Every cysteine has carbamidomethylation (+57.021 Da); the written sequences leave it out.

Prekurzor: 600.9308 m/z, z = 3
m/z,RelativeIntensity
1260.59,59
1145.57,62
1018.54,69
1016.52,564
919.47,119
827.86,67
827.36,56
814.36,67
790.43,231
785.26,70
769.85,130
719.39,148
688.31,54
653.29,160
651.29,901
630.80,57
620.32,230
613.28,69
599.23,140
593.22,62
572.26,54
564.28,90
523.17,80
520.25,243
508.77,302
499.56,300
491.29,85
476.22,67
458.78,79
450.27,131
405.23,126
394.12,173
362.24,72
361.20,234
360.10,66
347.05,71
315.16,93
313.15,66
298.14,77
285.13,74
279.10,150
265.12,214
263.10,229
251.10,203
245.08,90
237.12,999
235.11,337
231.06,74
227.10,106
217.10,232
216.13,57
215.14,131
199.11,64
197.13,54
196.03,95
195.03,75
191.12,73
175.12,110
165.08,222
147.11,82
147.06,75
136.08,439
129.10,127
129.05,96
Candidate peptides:
#1 FDYDDEPEAVEESKK (0.99)
Formula: C78H113N17O32; Precursor mass error: -1.8 ppm; Explained intensity: 39%; Protein: SR-related and CTD-associated factor 4 (SCAF4, O95104); Location: 265-279; Organism: Homo sapiens; Order not shown by the fragments: S13-K14
Peak labels:
- y1-H2O, 129.10
- immonium Y, 136.08
- y1, 147.11
- a2, 235.11
- b2, 263.10
- internal-PEA, 298.14
- internal-DDE, 360.10
- y3, 362.24
- internal-DYD, 394.12
- y9 2+, 508.77
- internal-YDDE, 523.17
- y10-H2O 2+, 564.28
- y5, 620.32
- y11 2+, 630.80
- y12 2+, 688.31
- y6, 719.39
- y13 2+, 769.85
- b6, 785.26
- y7, 790.43
- y14 2+, 827.36
- y14 2+ M+1, 827.86
- y8, 919.47
- y9, 1016.52
- y10, 1145.57
- y11, 1260.59

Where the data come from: The sample derives from Homo sapiens. Experimental condition: strain: LoVo. The digesting enzyme was trypsin. Method used for fragmentation: HCD.